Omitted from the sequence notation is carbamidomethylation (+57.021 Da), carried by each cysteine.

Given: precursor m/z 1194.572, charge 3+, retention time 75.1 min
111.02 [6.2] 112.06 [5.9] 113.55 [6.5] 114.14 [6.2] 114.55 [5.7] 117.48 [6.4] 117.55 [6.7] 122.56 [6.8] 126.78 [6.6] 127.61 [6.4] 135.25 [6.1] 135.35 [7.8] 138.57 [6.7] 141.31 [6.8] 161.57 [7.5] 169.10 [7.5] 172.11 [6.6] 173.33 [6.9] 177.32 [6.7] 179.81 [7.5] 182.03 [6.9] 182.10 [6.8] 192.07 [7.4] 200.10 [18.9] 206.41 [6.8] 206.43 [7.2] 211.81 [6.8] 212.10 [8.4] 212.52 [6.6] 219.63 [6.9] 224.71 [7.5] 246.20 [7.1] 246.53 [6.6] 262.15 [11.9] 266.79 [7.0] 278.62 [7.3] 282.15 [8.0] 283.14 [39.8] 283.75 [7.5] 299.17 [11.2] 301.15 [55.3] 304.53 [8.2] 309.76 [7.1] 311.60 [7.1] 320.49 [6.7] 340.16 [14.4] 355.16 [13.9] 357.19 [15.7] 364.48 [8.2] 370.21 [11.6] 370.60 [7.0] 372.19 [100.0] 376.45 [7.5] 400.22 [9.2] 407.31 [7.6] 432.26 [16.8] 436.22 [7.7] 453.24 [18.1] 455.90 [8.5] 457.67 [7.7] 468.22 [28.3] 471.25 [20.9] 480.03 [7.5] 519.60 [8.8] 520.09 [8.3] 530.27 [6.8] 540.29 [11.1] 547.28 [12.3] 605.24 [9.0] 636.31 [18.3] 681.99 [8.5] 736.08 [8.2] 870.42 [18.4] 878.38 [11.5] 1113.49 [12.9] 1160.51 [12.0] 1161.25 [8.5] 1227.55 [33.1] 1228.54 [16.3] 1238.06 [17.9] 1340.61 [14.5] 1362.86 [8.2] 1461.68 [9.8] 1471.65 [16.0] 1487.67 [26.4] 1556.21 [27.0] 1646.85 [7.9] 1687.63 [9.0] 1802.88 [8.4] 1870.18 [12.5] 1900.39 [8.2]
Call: ATQAVPAPNQQPEVFCNQIFINNEWHDAVSR at M+1 [0.70]; ATQAVPAPN(deam)QQPEVFCNQIFINNEWHDAVSR [0.10]; ATQAVPAPNQQ(deam)PEVFCNQIFINNEWHDAVSR [0.05]; ATQAVPAPNQ(deam)QPEVFCNQIFINNEWHDAVSR [0.05]
Protein match: Aldehyde dehydrogenase, mitochondrial (ALDH2, P05091) | Residues: 21-51 | Organism: Homo sapiens
Peak identities for the first candidate:
372.19 → b4+
301.15 → b3+
283.14 → b3-H2O+
1227.55 → y10+
468.22 → PNQQ internal
1487.67 → y12+
471.25 → b5+
870.42 → y7+
636.31 → PAPNQQ internal
453.24 → b5-H2O+
1238.06 → y20++
432.26 → y4+
1340.61 → y11+
340.16 → PNQ internal
355.16 → b4-NH3+
1113.49 → y9+
547.28 → y5+
262.15 → y2+
400.22 → TQAV internal
530.27 → y5-NH3+
172.11 → y3-H2O++

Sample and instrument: Organism of origin: Homo sapiens. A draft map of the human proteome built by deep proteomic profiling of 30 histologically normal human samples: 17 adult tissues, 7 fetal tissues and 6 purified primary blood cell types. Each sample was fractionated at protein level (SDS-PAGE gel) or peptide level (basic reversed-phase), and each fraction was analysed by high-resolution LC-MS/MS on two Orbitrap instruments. The sample: clinical group: histologically normal; time: adult; material: prostate; extract: basic reversed-phase peptide fractionation; method: basic reversed-phase fractionation, LTQ Orbitrap Elite; fraction: 17. These are HCD spectra.